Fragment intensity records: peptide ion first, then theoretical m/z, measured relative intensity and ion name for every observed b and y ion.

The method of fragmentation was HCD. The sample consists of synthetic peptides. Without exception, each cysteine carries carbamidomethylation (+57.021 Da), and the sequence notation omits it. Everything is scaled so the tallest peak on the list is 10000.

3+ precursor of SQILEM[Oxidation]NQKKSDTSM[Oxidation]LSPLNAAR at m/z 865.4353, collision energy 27
175.119|1027 [y1],216.098|10000 [b2],246.156|268 [y2],329.182|5864 [b3],431.236|289 [y4],
442.266|997 [b4],571.309|850 [b5],641.373|5469 [y6],709.851|2269 [b12++],718.344|844 [b6],
728.405|5059 [y7],753.883|1285 [y14++],760.375|986 [b13++],803.891|735 [b14++],817.930|860 [y15++],
832.387|466 [b7],841.489|3315 [y8],877.408|801 [b15++],881.959|700 [y16++],933.950|1182 [b16++],
938.981|1143 [y17++],960.445|482 [b8],977.466|1206 [b17++],988.524|1027 [y9],1012.499|1486 [y18++],
1075.556|930 [y10],1077.020|2194 [y19++],1133.562|2454 [y20++],1176.604|1107 [y11],1190.104|1600 [y21++],
1378.663|638 [y13]

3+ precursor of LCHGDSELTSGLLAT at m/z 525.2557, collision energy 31
120.066|929 [y1],191.103|501 [y2],274.122|547 [b2],400.156|1752 [b7++],411.181|756 [b3],
456.698|845 [b8++],468.202|500 [b4],507.221|2013 [b9++],583.229|1582 [b5],670.261|1935 [b6],
730.838|1239 [y14++],799.304|10000 [b7],912.388|2798 [b8],1157.489|1044 [b11],1270.573|577 [b12],
1460.669|387 [y14]

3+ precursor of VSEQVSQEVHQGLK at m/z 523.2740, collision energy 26
147.113|1083 [y1],159.113|2362 [y3++],187.108|2428 [b2],260.197|126 [y2],316.150|163 [b3],
317.218|424 [y3],341.206|269 [y6++],444.209|1309 [b4],445.277|568 [y4],469.756|281 [y8++],
513.272|4226 [y9++],543.277|420 [b5],562.273|470 [b10++],562.807|3330 [y10++],582.336|1088 [y5],
626.836|2642 [y11++],681.404|539 [y6],691.357|5825 [y12++],711.355|202 [b13++],734.873|10000 [y13++],
810.447|597 [y7],938.505|343 [y8],1025.537|1062 [y9],1124.606|433 [y10]

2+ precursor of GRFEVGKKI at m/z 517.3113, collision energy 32
132.102|215 [y1],214.130|255 [b2],260.197|2898 [y2],387.716|403 [b7++],388.292|188 [y3],
445.313|203 [y4],451.764|3574 [b8++],490.241|1057 [b4],589.309|897 [b5],646.331|2291 [b6],
774.426|10000 [b7],820.493|190 [y7]

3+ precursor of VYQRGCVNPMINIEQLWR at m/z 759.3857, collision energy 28
175.119|1396 [y1],263.139|473 [b2],361.198|1979 [y2],382.679|126 [b6++],422.737|99 [y6++],
432.213|164 [b7++],474.282|1103 [y3],489.235|5068 [b8++],536.301|466 [y8++],537.761|6436 [b9++],
547.299|145 [b4],602.341|1887 [y4],603.281|2720 [b10++],650.348|3286 [y10++],659.823|1242 [b11++],
707.369|181 [y11++],716.845|1763 [b12++],731.383|6987 [y5],764.351|984 [b6],773.387|1382 [b13++],
844.468|2683 [y6],863.419|1477 [b7],865.429|139 [y14++],958.510|10000 [y7],977.462|8193 [b8],
1007.509|601 [y16++],1071.595|6128 [y8],1202.635|792 [y9],1205.555|2223 [b10],1299.688|1722 [y10],
1318.640|650 [b11],1432.682|346 [b12]

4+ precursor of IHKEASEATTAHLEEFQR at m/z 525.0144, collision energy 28
127.087|546 [b3+++],175.119|1121 [y1],251.150|2032 [b2],333.682|487 [b6++],398.203|1556 [b7++],
411.207|1305 [y10+++],411.211|1305 [y6++],426.214|1750 [b12+++],433.722|1454 [b8++],450.246|589 [y3],
479.741|1895 [y7++],506.911|834 [y13+++],506.923|834 [b14+++],515.259|1798 [y8++],534.770|2374 [b10++],
565.783|3123 [y9++],570.288|798 [b11++],579.289|1737 [y4],616.302|10000 [y16+++],616.307|10000 [y10++],
638.818|1517 [b12++],651.826|6982 [y11++],661.989|8047 [y17+++],708.331|2859 [y5],716.347|1986 [y12++],
759.863|589 [y13++],795.381|900 [y14++],795.400|900 [b7],821.415|2339 [y6],859.903|880 [y15++]

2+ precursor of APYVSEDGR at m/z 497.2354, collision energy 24
169.097|2314 [b2],175.119|30 [y1],232.140|1576 [y2],332.160|2438 [b3],347.167|336 [y3],
413.190|1014 [y7++],431.229|1598 [b4],461.717|10000 [y8++],476.210|783 [y4],518.261|312 [b5],
563.242|7432 [y5],647.304|51 [b6],662.310|4482 [y6],762.330|768 [b7],825.374|5498 [y7],
922.427|317 [y8]